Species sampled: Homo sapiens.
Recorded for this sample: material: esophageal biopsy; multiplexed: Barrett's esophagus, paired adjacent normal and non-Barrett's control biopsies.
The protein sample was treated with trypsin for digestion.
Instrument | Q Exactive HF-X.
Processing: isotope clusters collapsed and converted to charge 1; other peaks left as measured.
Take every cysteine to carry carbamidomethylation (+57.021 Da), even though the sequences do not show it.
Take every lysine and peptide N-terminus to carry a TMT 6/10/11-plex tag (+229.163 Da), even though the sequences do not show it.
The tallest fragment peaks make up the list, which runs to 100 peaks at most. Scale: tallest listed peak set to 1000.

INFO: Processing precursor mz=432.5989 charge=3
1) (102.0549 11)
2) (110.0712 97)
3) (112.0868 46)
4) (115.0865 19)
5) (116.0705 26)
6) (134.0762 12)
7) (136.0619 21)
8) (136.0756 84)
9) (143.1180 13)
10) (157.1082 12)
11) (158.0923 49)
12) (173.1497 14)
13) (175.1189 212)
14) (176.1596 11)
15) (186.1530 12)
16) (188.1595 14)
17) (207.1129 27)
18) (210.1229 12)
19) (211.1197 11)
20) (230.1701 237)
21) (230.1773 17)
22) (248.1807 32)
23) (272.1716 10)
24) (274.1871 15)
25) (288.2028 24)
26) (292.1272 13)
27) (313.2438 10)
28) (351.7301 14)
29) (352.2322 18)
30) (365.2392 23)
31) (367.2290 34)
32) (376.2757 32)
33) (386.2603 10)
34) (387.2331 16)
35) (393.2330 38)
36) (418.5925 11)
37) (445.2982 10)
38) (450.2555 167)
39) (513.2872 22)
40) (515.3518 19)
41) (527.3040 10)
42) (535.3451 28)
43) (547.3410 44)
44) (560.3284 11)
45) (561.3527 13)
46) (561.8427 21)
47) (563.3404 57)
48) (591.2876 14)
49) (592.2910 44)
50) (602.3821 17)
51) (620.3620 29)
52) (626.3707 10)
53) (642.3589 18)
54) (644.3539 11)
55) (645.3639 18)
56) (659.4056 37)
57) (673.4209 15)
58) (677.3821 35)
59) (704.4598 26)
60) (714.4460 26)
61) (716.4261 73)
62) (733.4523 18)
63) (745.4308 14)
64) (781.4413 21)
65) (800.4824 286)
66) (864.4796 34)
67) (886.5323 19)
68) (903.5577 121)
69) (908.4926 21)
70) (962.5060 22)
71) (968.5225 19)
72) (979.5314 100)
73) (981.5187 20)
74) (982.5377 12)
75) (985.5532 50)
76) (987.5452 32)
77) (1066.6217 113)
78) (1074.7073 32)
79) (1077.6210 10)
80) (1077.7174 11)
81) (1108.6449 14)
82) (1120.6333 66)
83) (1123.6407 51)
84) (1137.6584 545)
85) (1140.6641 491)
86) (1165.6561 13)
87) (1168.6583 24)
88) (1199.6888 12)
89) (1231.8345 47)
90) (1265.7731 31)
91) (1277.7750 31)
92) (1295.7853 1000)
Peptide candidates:
1. YGLGGSKR [high]
PTMs: only the fixed ones
Elemental formula: C52[13C]8H100N14[15N]2O15
Intensity explained: 44%
Bond coverage: 6 of 7
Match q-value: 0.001
Stretches of unproven order: S6-K7
Fragment annotation: [(1295.7853, "p"), (230.1701, "intact tag"), (175.1189, "y1"), (450.2555, "b2"), (903.5577, "y7"), (136.0756, "Y immonium"), (716.4261, "y5-NH3"), (563.3404, "b3"), (158.0923, "y1-NH3"), (112.0868, "R-NH3 immonium"), (393.2330, "b1"), (659.4056, "y4-NH3"), (677.3821, "b5"), (367.2290, "y5++"), (620.3620, "b4"), (535.3451, "a3"), (365.2392, "a1"), (886.5323, "y7-NH3"), (515.3518, "y2-NH3"), (733.4523, "y5"), (602.3821, "y3-NH3"), (157.1082, "y1-H2O")]